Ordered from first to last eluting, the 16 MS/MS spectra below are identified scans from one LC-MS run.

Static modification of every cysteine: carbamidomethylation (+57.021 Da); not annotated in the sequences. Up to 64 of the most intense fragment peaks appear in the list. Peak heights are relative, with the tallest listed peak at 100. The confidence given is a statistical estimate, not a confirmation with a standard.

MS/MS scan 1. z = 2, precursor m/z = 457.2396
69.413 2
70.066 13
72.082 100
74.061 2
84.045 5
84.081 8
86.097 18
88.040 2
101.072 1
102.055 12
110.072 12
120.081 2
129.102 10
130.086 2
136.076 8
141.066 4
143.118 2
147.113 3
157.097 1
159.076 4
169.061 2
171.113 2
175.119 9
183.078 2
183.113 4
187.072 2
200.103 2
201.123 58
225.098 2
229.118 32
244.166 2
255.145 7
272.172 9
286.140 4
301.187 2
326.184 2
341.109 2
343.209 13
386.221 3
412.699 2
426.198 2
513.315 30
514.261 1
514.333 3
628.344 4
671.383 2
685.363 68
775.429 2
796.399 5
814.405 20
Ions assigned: 70.066 imm(P), 72.082 imm(V), 84.045 imm(E-H2O), 86.097 imm(L/I), 88.040 imm(D), 102.055 imm(E), 143.118 internal GL-CO, 159.076 internal EG-CO, 169.061 internal EG-H2O, 171.113 internal GL, 175.119 y1, 187.072 internal EG, 201.123 a2, 229.118 b2, 255.145 y2-NH3, 272.172 y2, 286.140 b3, 326.184 y3-NH3, 343.209 y3, 513.315 y5, 628.344 y6, 685.363 y7, 796.399 y8-H2O, 814.405 y8
Matches:
1. VEGDGLAPR: 99%
PTMs: none | Molecular formula: C38H64N12O14 | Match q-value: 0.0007

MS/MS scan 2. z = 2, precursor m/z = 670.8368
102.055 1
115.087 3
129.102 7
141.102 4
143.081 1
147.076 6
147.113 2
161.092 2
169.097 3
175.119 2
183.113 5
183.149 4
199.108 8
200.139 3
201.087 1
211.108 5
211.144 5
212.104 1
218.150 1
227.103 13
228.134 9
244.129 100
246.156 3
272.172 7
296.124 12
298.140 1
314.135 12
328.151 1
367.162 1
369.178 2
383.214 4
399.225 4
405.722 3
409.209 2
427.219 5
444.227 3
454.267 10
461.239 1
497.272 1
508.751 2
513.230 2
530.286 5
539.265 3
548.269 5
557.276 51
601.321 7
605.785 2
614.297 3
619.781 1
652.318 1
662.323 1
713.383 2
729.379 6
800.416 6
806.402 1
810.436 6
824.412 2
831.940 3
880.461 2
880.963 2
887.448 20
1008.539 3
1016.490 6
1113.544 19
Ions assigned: 102.055 imm(E), 175.119 y1, 200.139 a2, 211.108 b2-NH3, 228.134 b2, 246.156 y2, 296.124 internal PES-H2O, 314.135 internal PES, 383.214 y3, 444.227 y8^2, 508.751 y9^2, 513.230 internal PESAQ, 530.286 y4, 548.269 b10^2, 557.276 y10^2, 601.321 y5, 605.785 y11-NH3^2, 614.297 y11^2, 662.323 prec-NH3^2, 729.379 y6, 800.416 y7, 887.448 y8, 1016.490 y9, 1113.544 y10
Matches:
1. LNPESAQAFHAR: 99%
PTMs: none | Molecular formula: C58H89N19O18 | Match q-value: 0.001

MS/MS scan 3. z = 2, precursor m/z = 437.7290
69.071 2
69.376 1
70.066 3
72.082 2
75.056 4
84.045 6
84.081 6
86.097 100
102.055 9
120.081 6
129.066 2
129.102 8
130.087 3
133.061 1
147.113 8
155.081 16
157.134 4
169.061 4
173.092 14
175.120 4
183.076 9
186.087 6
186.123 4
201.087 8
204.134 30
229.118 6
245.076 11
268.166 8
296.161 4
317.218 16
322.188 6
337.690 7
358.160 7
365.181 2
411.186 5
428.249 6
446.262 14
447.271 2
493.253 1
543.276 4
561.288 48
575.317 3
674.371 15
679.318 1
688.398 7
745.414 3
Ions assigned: 84.045 imm(E-H2O), 84.081 imm(K-NH3), 86.097 imm(L/I), 102.055 a1, 129.102 y1-H2O, 130.087 y1-NH3, 147.113 y1, 173.092 a2, 183.076 b2-H2O, 186.123 y2-H2O, 201.087 b2, 204.134 y2, 229.118 internal ID, 245.076 internal DE, 296.161 b3-H2O, 317.218 y3, 337.690 y6^2, 358.160 internal IDE, 411.186 b4-H2O, 428.249 y4-H2O, 446.262 y4, 543.276 y5-H2O, 561.288 y5, 674.371 y6, 745.414 y7
Matches:
1. EAIDELGK: 99%
PTMs: none | Molecular formula: C37H63N9O15 | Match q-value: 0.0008

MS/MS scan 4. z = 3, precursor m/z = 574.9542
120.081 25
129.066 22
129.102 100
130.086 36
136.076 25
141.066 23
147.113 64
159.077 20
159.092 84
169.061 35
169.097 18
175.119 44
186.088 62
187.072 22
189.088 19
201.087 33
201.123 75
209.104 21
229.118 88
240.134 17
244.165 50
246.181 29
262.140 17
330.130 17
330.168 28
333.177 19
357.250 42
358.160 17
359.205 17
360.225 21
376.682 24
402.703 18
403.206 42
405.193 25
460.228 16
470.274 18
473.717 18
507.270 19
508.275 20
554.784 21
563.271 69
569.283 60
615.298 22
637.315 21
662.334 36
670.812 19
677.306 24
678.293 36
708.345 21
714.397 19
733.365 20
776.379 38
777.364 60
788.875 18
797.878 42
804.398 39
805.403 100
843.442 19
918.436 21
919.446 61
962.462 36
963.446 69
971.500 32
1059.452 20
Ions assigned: 129.102 y1-H2O, 130.086 y1-NH3, 147.113 y1, 240.134 b2-H2O, 246.181 y2, 358.160 internal ELD, 376.682 b6^2, 405.193 b7^2, 470.274 y4, 554.784 y10^2, 569.283 prec-NH3^3, 615.298 b5, 670.812 b12^2, 714.397 y6, 733.365 y13^2, 788.875 b14^2, 797.878 y14^2, 843.442 y7, 971.500 y9
Matches:
1. KEELDHGAEMLSHVK: 99%
PTMs: none | Molecular formula: C73H119N21O25S | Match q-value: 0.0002

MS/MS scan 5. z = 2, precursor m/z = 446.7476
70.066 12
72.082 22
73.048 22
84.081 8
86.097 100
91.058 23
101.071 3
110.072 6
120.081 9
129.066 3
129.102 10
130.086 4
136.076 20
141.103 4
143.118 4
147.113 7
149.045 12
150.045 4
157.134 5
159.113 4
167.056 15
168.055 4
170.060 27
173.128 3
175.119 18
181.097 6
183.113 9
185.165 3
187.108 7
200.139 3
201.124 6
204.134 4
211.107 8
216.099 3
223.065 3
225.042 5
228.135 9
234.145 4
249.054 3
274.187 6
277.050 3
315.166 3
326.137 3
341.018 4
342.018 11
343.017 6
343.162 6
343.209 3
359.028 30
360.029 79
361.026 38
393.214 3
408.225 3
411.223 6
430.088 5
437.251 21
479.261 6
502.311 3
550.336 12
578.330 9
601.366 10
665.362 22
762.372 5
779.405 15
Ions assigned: 72.082 imm(V), 86.097 imm(L/I), 136.076 imm(Y), 175.119 y1, 200.139 a2, 211.107 b2-NH3, 228.135 b2, 274.187 y2, 315.166 a3, 326.137 b3-NH3, 343.162 b3, 437.251 y3, 550.336 y4, 665.362 y5, 762.372 y6-NH3, 779.405 y6
Matches:
1. LNDIYVR: 99%
PTMs: none | Molecular formula: C40H65N11O12 | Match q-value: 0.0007

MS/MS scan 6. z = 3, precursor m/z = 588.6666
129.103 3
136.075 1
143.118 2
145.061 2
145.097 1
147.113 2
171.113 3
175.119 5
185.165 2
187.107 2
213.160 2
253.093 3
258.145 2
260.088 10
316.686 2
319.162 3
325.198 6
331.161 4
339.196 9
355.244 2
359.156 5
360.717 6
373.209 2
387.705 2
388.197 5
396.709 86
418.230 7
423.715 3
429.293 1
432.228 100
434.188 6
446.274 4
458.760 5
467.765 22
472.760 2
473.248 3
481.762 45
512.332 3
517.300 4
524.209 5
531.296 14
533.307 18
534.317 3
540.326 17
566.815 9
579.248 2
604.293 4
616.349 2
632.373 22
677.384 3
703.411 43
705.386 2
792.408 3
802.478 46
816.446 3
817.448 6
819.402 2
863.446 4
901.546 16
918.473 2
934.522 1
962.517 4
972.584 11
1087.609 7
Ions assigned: 143.118 internal AV-CO, 171.113 internal AV, 175.119 y1, 187.107 internal VS, 253.093 internal HD, 258.145 internal AVS, 316.686 y6^2, 339.196 b6^2, 355.244 b3, 387.705 b7-H2O^2, 388.197 b7-NH3^2, 396.709 b7^2, 423.715 b8-NH3^2, 432.228 b8^2, 446.274 y4, 472.760 b9-H2O^2, 473.248 b9-NH3^2, 481.762 b9^2, 512.332 a5, 531.296 b10^2, 533.307 y5, 540.326 b5, 566.815 b11^2, 616.349 b12^2, 632.373 y6, 677.384 b6, 703.411 y7, 792.408 b7, 802.478 y8, 863.446 b8, 901.546 y9, 934.522 a9, 962.517 b9, 972.584 y10, 1087.609 y11
Matches:
1. RVVGQHDAVVAVSTAVR: 99%
PTMs: none | Molecular formula: C75H130N26O23 | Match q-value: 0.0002

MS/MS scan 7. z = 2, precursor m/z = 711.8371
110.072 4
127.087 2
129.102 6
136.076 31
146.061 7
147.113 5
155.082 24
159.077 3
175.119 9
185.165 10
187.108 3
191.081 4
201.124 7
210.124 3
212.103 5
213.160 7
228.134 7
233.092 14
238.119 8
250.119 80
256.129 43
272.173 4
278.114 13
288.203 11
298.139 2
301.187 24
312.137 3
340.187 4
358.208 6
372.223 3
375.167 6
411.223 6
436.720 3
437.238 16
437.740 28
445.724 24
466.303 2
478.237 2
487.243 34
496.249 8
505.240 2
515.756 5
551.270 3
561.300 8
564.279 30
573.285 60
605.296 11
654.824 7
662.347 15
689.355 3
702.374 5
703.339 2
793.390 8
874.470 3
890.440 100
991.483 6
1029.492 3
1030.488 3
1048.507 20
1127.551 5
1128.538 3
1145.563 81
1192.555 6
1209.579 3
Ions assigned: 127.087 internal PG-CO, 136.076 imm(Y), 155.082 internal PG, 159.077 internal GT, 175.119 y1, 238.119 internal PGT-H2O, 250.119 a2, 256.129 internal PGT, 278.114 b2, 288.203 y2, 375.167 b3, 436.720 y8-H2O^2, 445.724 y8^2, 496.249 y9^2, 515.756 y10-H2O^2, 561.300 y5, 564.279 y11-H2O^2, 573.285 y11^2, 662.347 y6, 793.390 y7, 890.440 y8, 991.483 y9, 1048.507 y10, 1127.551 y11-H2O, 1128.538 y11-NH3, 1145.563 y11
Matches:
1. NYPGTPMTGSEIR: 99%
PTMs: none | Molecular formula: C60H95N17O21S | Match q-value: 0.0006

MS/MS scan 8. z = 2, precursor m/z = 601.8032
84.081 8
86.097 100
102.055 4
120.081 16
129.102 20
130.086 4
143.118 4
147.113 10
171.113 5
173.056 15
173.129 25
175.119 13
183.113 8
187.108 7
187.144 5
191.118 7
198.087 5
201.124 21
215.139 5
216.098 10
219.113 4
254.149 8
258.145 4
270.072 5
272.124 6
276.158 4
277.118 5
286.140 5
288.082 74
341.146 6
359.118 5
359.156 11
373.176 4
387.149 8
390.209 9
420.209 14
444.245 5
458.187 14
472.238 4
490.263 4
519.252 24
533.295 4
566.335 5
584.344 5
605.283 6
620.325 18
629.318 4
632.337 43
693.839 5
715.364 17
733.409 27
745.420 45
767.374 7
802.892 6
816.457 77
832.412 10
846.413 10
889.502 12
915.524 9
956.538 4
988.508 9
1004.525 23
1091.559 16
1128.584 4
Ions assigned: 86.097 imm(L/I), 102.055 imm(E), 143.118 internal VA-CO, 171.113 internal VA, 173.056 b2, 175.119 y1, 198.087 internal NT-H2O, 216.098 internal NT, 270.072 b3-H2O, 272.124 internal GDV, 286.140 internal DVA, 288.082 b3, 359.156 a4, 387.149 b4, 390.209 y3, 458.187 b5, 519.252 y4, 632.337 y5, 745.420 y6, 816.457 y7, 915.524 y8
Matches:
1. DGDVALLENTR: 99%
PTMs: none | Molecular formula: C49H83N15O20 | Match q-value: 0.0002

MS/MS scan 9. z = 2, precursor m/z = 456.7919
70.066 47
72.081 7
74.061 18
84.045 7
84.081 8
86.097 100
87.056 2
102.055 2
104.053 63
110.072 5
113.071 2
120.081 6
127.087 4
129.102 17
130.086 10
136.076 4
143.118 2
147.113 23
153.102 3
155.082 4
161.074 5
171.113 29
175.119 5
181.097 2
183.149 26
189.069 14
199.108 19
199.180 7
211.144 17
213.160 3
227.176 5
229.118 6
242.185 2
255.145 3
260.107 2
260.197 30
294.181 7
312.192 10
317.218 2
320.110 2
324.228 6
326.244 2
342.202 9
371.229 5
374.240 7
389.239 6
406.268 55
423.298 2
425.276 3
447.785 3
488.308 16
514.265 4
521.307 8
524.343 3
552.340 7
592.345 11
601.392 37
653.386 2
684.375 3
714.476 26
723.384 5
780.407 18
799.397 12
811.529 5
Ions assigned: 70.066 imm(P), 72.081 imm(V), 74.061 a1, 84.045 imm(E-H2O), 84.081 imm(K-NH3), 86.097 imm(L/I), 102.055 imm(E), 129.102 y1-H2O, 130.086 y1-NH3, 147.113 y1, 171.113 a2, 181.097 b2-H2O, 183.149 internal PI-CO, 199.108 b2, 199.180 internal II-CO, 211.144 internal PI, 213.160 internal IV, 227.176 internal II, 229.118 internal VE, 242.185 y2-H2O, 260.197 y2, 294.181 b3-H2O, 312.192 b3, 324.228 internal PII, 326.244 internal IIV, 342.202 internal IVE, 371.229 y3-H2O, 389.239 y3, 406.268 y7^2, 423.298 internal PIIV, 425.276 b4, 447.785 prec-H2O^2, 488.308 y4, 524.343 b5, 552.340 internal PIIVE, 601.392 y5, 653.386 b6, 714.476 y6, 811.529 y7
Matches:
1. TPIIVEIK: 99%
PTMs: none | Molecular formula: C43H77N9O12 | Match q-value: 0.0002

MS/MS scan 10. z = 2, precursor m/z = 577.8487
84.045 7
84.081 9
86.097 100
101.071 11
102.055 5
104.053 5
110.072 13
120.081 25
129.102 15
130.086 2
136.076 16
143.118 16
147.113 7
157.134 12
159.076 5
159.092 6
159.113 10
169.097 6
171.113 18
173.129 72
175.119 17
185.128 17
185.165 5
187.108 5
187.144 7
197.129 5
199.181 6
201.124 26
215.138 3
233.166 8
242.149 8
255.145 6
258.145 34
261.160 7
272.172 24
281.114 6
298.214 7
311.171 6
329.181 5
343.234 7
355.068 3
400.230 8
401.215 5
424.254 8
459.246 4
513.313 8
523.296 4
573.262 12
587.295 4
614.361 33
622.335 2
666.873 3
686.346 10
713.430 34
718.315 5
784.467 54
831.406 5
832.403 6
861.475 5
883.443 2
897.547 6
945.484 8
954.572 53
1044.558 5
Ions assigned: 84.045 imm(Q-NH3), 86.097 imm(L/I), 101.071 imm(Q), 143.118 internal IG-CO, 157.134 internal LA-CO, 171.113 internal IG, 173.129 a2, 175.119 y1, 185.128 internal LA, 187.144 internal TL-CO, 197.129 internal TL-H2O, 201.124 b2, 215.138 internal TL, 242.149 internal LQ, 255.145 y2-NH3, 258.145 b3, 272.172 y2, 400.230 y3, 424.254 b5-H2O, 513.313 y4, 614.361 y5, 713.430 y6, 784.467 y7, 897.547 y8, 954.572 y9
Matches:
1. SIGLAVTLQPR: 99%
PTMs: none | Molecular formula: C51H91N15O15 | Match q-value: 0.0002

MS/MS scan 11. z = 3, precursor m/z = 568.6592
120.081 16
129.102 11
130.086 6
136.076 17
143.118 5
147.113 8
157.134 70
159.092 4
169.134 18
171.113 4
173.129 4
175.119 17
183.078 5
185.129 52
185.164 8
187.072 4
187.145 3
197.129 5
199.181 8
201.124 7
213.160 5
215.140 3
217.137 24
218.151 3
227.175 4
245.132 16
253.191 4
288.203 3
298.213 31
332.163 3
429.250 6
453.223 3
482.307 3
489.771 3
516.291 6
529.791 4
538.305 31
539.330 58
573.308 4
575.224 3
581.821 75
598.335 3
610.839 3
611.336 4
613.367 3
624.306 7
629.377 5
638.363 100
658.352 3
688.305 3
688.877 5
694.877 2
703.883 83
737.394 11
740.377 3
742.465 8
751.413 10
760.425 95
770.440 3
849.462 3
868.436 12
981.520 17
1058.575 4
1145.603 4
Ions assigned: 157.134 a2, 173.129 internal IS-CO, 175.119 y1, 185.129 b2, 199.181 internal IL-CO, 201.124 internal IS, 217.137 internal LM-CO, 227.175 internal IL, 245.132 internal LM, 288.203 y2, 298.213 b3, 332.163 internal MIS, 429.250 b4, 482.307 y4, 529.791 y10-NH3^2, 538.305 y10^2, 539.330 y5, 573.308 y11-NH3^2, 581.821 y11^2, 638.363 y12^2, 694.877 y13-H2O^2, 703.883 y13^2, 751.413 y7, 760.425 y14^2, 1058.575 y10-NH3, 1145.603 y11-NH3
Matches:
1. AILMISPARPDGPPIR: 99%
PTMs: none | Molecular formula: C76H130N22O20S | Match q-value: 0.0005

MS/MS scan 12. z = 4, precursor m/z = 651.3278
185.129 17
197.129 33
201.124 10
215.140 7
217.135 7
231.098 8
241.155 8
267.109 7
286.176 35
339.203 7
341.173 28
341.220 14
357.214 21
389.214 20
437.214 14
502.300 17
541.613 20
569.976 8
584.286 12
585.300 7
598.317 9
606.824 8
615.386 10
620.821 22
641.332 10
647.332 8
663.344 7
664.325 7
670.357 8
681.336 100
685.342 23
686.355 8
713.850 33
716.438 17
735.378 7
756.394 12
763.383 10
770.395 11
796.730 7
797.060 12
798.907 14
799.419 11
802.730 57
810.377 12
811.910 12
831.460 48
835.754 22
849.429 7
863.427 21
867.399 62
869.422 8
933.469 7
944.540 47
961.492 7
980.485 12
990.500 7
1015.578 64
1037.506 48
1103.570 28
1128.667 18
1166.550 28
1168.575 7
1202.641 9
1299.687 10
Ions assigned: 197.129 b2, 201.124 internal VT, 215.140 internal TL, 231.098 internal TE, 267.109 internal HE, 341.173 y5^2, 437.214 y3, 541.613 b14^3, 584.286 y4, 585.300 b10-NH3^2, 598.317 b16^3, 641.332 b17^3, 681.336 y5, 802.730 y20^3, 810.377 y6, 811.910 b14^2, 835.754 y21^3, 863.427 y15-H2O^2, 867.399 y7, 961.492 b17^2, 980.485 y8, 1037.506 y9, 1166.550 y10, 1299.687 b11
Matches:
1. PVTELYRPETLHEGLGEPFFDR: 99%
PTMs: none | Molecular formula: C119H176N30O36 | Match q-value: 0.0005
Probably co-isolated: TAIALDTILNQK/2 at m/z 650.88, with 286.176 b3, 357.214 b4, 389.214 y3, 502.300 y4, 615.386 y5, 831.460 y7, 944.540 y8, 1015.578 y9, 1128.667 y10

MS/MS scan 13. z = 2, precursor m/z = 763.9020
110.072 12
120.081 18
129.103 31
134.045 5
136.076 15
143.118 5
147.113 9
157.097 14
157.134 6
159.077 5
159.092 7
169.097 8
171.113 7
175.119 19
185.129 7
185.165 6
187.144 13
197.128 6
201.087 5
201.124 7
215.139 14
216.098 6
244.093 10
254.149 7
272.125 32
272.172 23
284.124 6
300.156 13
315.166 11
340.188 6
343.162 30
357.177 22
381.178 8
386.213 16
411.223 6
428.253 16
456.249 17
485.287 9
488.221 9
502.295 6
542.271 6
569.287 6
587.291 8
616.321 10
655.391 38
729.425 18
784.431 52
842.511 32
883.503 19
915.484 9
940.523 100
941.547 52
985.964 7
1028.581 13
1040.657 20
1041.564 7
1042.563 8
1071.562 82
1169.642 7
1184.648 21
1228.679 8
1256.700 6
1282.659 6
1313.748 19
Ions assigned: 129.103 a2, 143.118 internal GL-CO, 157.097 b2, 157.134 internal AL-CO, 171.113 internal GL, 175.119 y1, 185.129 internal AL, 272.125 b3, 272.172 y2, 300.156 internal DAL, 315.166 a4, 343.162 b4, 386.213 y3, 428.253 a5, 456.249 b5, 485.287 y4, 587.291 b6, 655.391 y6, 784.431 y7, 883.503 y8, 940.523 y9, 1071.562 y10, 1184.648 y11
Matches:
1. GVDALMGVEGLVNPR: 99%
PTMs: none | Molecular formula: C65H111N19O21S | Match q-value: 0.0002

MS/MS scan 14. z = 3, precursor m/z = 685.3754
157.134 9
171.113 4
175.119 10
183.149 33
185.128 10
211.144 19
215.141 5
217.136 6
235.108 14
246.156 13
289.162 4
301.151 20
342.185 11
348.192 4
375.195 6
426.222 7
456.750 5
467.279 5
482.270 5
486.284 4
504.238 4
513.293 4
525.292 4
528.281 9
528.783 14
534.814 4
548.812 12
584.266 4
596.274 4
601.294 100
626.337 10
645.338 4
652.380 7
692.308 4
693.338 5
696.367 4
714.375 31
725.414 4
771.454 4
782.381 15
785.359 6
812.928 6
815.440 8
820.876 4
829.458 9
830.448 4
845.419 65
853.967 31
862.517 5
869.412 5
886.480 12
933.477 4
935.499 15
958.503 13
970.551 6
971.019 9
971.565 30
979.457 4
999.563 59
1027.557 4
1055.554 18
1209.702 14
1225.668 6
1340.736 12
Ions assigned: 157.134 a2, 171.113 internal GI, 175.119 y1, 183.149 internal PI-CO, 185.128 b2, 211.144 internal PI, 235.108 internal AY, 246.156 y2, 301.151 y5^2, 342.185 internal PIM, 348.192 b3, 375.195 y3, 482.270 internal PIRD, 504.238 y4, 528.281 y9^2, 548.812 b10^2, 584.266 y5-NH3, 601.294 y5, 652.380 internal PIRDGI, 696.367 y6-H2O, 714.375 y6, 829.458 b7, 845.419 y7, 853.967 y15^2, 886.480 b8, 935.499 y16^2, 958.503 y8, 971.019 y17^2, 971.565 a9, 999.563 b9, 1027.557 prec^2, 1055.554 y9, 1209.702 b11, 1225.668 y11, 1340.736 b12
Matches:
1. LAYPIRDGIPIMLPEEAR: 99%
PTMs: none | Molecular formula: C93H152N24O26S | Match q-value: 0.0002

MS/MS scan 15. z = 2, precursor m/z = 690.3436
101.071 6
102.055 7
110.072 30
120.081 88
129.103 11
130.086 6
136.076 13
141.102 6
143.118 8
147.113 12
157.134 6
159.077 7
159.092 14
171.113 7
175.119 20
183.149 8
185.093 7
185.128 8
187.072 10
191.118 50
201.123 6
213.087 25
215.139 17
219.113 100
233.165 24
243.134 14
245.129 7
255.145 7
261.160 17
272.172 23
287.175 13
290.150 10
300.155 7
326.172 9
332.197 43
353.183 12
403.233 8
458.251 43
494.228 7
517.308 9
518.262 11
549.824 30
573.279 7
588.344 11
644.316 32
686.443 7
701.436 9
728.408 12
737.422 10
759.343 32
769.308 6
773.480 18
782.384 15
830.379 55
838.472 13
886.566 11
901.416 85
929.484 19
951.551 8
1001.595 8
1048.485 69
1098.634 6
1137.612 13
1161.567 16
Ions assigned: 120.081 imm(F), 157.134 internal AL-CO, 159.077 internal AD-CO, 159.092 imm(W), 175.119 y1, 185.128 internal AL, 187.072 internal AD, 191.118 a2, 219.113 b2, 233.165 internal LF-CO, 255.145 y2-NH3, 261.160 internal LF, 272.172 y2, 290.150 internal FAA, 332.197 b3, 403.233 internal ALFA, 458.251 y3, 573.279 y4, 644.316 y5, 759.343 y6, 830.379 y7, 901.416 y8, 1048.485 y9, 1161.567 y10
Matches:
1. FALFAADADWPR: 99%
PTMs: none | Molecular formula: C66H90N16O17 | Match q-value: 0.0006

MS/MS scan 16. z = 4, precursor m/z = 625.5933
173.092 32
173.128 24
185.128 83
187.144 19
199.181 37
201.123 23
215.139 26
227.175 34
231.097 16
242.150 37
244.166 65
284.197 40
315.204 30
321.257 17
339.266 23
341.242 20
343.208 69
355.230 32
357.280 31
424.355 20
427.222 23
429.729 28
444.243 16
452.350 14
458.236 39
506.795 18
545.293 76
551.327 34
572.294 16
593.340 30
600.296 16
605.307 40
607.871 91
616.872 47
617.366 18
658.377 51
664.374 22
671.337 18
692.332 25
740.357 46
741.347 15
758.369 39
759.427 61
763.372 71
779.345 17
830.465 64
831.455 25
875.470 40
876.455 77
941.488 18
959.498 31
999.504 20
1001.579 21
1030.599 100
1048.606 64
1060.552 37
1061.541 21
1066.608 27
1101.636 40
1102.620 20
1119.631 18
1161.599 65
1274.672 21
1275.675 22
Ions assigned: 173.092 b2, 242.150 internal IAG, 244.166 y2, 284.197 internal GLI, 315.204 y3, 427.222 y4-NH3, 444.243 y4, 545.293 y5, 572.294 y11-H2O^2, 600.296 b6, 658.377 y6, 671.337 b7, 740.357 b8-H2O, 741.347 b8-NH3, 758.369 b8, 759.427 y7, 830.465 y8, 941.488 y9-H2O, 959.498 y9, 999.504 b11, 1060.552 y10, 1161.599 y11, 1274.672 y12, 1275.675 y12+i
Matches:
1. TALQDAASIAGLIITTEATITEAPK: 99%
PTMs: none | Molecular formula: C109H187N27O39 | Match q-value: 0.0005

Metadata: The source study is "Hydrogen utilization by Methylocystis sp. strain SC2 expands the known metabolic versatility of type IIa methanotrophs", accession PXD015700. The material is from Methylocystis hydrogenophila. Enzyme used for proteolysis: trypsin. Source instrument: Q Exactive.